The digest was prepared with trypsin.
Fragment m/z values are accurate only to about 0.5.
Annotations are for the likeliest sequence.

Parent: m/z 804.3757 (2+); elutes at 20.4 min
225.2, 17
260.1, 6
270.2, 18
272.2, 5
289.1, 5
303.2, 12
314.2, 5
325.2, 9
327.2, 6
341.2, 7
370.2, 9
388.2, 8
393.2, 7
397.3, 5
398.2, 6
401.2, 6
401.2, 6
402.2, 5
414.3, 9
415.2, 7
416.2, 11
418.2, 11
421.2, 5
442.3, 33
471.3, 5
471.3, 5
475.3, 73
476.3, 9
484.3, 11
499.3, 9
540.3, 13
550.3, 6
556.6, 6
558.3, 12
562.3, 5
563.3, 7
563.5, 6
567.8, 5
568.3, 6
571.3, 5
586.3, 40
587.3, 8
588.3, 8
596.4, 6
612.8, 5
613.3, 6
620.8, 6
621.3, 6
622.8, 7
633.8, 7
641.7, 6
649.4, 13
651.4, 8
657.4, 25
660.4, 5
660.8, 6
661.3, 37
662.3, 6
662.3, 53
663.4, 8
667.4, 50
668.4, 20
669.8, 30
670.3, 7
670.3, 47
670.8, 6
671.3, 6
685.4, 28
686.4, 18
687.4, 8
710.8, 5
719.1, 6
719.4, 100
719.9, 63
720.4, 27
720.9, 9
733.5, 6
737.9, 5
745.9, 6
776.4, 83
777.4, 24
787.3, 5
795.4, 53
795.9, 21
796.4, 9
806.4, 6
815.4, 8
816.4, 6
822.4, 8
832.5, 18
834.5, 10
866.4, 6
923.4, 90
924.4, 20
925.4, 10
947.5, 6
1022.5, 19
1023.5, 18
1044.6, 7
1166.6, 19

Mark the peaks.
303.2 is y2 +QR, 418.2 is y3 +D, 475.3 is y4 +G, 661.3 is y5 +W, 776.4 is y6 +D, 923.4 is y7 +F, 1022.5 is y8 +V, 1166.6 is y10 +GS, 669.8 is y12^2+ +GD, 719.4 is y13^2+ +V, 270.2 is b3 +GIV, 327.2 is b4 +G, 442.3 is b5 +D, 499.3 is b6 +G, 586.3 is b7 +S, 685.4 is b8 +V, 832.5 is b9 +F, 947.5 is b10 +D, 401.2 is y3-17, 568.3 is b7-18, 667.4 is b8-18, 414.3 is a5, 471.3 is a6, 558.3 is a7, 657.4 is a8, 795.4 is parent-18^2+, 476.3 is y4 isotope, 587.3 is b7 isotope, 662.3 is y5 isotope, 668.4 is b8-18 isotope, 777.4 is y6 isotope, 924.4 is y7 isotope

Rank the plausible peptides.
GIVGDGSVFDWGDQR
P(correct): 0.99